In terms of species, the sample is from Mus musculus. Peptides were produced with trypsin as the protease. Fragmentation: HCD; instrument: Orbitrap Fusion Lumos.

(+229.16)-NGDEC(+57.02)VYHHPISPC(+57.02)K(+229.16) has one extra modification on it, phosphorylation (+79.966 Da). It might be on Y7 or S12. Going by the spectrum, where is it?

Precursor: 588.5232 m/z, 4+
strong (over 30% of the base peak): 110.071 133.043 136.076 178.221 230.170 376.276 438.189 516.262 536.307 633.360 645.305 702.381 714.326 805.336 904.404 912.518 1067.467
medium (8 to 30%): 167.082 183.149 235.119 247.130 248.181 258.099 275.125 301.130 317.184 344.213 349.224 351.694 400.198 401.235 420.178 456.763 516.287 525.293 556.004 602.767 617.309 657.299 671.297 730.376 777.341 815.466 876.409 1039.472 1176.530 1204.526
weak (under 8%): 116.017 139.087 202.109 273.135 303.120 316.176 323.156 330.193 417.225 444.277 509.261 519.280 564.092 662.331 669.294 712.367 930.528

b8^2 at 602.767, b7 at 1067.467 and b8 at 1204.526 can be matched with the modification on S12, but not with it on Y7. It is on S12, making the peptide (+229.16)-NGDEC(+57.02)VYHHPIS(+79.97)PC(+57.02)K(+229.16).

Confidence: 99%
Peak labels:
110.07 imm(H)
133.04 imm(C(cam))
136.08 imm(Y)
230.17 intact tag
235.12 int. HP
247.13 int. HH-CO
273.14 int. YH-CO
275.13 int. HH
301.13 int. YH
317.18 y3^2
344.21 b1
351.69 y4-H3PO4^2
376.28 y1
400.20 int. VYH
401.24 b2
438.19 int. YHH
456.76 y6-H3PO4^2
516.26 b3
519.28 y2-NH3
525.29 y7-H3PO4^2
536.31 y2
602.77 b8^2
617.31 a4
633.36 y3
645.31 b4
671.30 b9^2
702.38 y4-H3PO4
777.34 a5
805.34 b5
815.47 y5-H3PO4
876.41 a6
904.40 b6
912.52 y6-H3PO4
1039.47 a7
1067.47 b7
1176.53 a8
1204.53 b8